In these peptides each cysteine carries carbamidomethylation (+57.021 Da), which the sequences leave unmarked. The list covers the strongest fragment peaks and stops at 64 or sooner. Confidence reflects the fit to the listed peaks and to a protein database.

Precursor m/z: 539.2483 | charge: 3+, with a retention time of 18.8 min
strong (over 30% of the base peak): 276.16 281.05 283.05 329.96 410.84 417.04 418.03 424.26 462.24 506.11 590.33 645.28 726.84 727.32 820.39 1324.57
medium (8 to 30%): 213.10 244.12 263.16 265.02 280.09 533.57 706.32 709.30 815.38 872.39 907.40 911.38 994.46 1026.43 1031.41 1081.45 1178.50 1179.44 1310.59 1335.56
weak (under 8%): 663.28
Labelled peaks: 276.16: y2 +EK; 462.24: y3 +W; 590.33: y4 +K; 820.39: y6 +DD; 907.40: y7 +S; 994.46: y8 +S; 1324.57: y11 +ENS; 726.84: y12^2+ +K; 709.30: b6; 911.38: b8 +SD; 1178.50: y10-NH3; 533.57: precursor-NH3^3+
Call: YKENSSSDDKWEK
Certainty: 0.99
Also possible: none close
Theoretical neutral mass: 1614.7162 Da
Precursor error: +4.3 ppm
Share of listed intensity explained: 35%
Bond coverage: 9 of 12
Residues whose order the peaks leave open: E3-S5, E12-K13

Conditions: Sample source (organism): Oncorhynchus mykiss. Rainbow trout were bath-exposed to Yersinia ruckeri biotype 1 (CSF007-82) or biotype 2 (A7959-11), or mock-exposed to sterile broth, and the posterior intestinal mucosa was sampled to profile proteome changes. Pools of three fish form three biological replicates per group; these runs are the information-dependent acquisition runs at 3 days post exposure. The sample: material: posterior intestinal mucosa; treatment: Yersinia ruckeri biotype 2 (A7959-11) bath exposure; time: 3 days post exposure; extract: FASP tryptic digest. Cleaved with trypsin. Data acquired on TripleTOF 5600.